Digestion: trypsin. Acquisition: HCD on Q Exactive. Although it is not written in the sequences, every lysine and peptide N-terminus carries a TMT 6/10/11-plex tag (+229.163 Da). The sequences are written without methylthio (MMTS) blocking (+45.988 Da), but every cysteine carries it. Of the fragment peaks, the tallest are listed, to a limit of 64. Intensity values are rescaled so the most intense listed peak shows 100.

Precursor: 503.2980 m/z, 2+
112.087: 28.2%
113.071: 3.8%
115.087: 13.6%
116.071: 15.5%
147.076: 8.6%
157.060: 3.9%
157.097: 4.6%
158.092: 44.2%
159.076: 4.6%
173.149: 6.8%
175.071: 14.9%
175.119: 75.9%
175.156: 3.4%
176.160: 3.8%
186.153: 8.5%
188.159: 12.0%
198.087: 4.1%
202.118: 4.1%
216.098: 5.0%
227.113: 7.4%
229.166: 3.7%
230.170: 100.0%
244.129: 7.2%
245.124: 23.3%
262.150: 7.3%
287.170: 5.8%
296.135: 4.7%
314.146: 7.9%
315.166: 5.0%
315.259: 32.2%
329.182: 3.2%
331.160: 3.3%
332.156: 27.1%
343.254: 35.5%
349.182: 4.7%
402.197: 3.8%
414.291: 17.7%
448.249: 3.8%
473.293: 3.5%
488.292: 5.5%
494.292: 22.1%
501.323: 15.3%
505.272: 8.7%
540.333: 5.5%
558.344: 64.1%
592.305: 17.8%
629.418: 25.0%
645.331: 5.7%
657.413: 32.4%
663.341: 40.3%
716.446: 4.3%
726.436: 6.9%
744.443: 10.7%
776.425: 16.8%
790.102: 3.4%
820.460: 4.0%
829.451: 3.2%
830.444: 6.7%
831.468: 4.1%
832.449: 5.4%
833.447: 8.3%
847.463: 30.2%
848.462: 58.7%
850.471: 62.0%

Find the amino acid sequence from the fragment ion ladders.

Neutral precursor mass: 1004.581 Da, from m/z 503.2980 at charge 2+.

From the C-terminus, the y series, with water plus one proton (19.018) as its origin:
y1 175.119: +156.101 = R
y2 262.150: +87.031 = S
y3 349.182: +87.032 = S
y4 448.249: +99.067 = V
y5 505.272: +57.023 = G
y6 592.305: +87.033 = S
y7 663.341: +71.036 = A
Subtracting the last y ion from MH+: 342.25 = L/I with the terminal +229.16

b ladder, starting at 1.007 for a proton, read from the N-terminus:
b1 343.254: +342.247 = L/I with the terminal +229.16
b2 414.291: +71.037 = A
b3 501.323: +87.032 = S
b4 558.344: +57.021 = G
b5 657.413: +99.069 = V
b6 744.443: +87.030 = S
b7 831.468: +87.025 = S
Beyond the last b ion, up to the whole peptide (MH+, less water): 156.11 = R

The spectrum is assigned to LASGVSSR, calculated mass 1004.582 Da. Caveat: nothing in these steps tells L from I.

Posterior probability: 99%
Fragment assignments:
175.119  y1
262.150  y2
349.182  y3
448.249  y4
505.272  y5
592.305  y6
663.341  y7
343.254  b1
414.291  b2
501.323  b3
558.344  b4
657.413  b5
744.443  b6
831.468  b7
158.092  y1-NH3
245.124  y2-NH3
332.156  y3-NH3
645.331  y7-H2O
540.333  b4-H2O
726.436  b6-H2O
315.259  a1
629.418  a5
716.446  a6
494.292  p-H2O++
147.076  internal-SS-CO
157.060  internal-SS-H2O
157.097  internal-GV
159.076  internal-AS
175.071  internal-SS
198.087  internal-ASG-H2O
216.098  internal-ASG
244.129  internal-SGV
315.166  internal-ASGV
331.160  internal-SGVS
112.087  immonium R-NH3
230.170  intact tag